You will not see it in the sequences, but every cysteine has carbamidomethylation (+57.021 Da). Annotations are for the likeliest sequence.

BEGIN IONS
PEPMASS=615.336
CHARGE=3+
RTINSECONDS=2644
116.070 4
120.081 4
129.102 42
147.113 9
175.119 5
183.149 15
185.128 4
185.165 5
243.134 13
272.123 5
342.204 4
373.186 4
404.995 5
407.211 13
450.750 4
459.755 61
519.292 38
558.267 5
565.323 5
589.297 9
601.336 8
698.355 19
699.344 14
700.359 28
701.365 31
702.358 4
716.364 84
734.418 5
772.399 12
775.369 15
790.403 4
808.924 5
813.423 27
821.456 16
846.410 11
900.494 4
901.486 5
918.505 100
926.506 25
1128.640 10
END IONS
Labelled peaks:
147.113	y1 +K
519.292	y4 +PFQ
734.418	y6 +SK
821.456	y7 +S
918.505	y8 +P
459.755	y8^2
1128.640	y10 +PL
808.924	y14^2
601.336	b5
716.364	b6 +D
813.423	b7 +P
407.211	b7^2
926.506	b8 +L
129.102	y1-H2O
900.494	y8-H2O
450.750	y8-H2O^2
698.355	b6-H2O
699.344	b6-NH3
243.134	internal-LE
272.123	internal-PSS
342.204	internal-VLE
373.186	internal-PFQ
120.081	Imm-F
Likeliest peptide: KVLEMDPLPSSKPFQK
Confidence: almost certain
Elemental formula: C84H138N20O24S | Intensity explained: 76% | Cleavages seen: 9 of 15 | Organism: Homo sapiens | Order taken from the database: K1-V2, L3-M5, S11-K12, P13-Q15

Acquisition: Species sampled: Homo sapiens. Fragmentation used: HCD.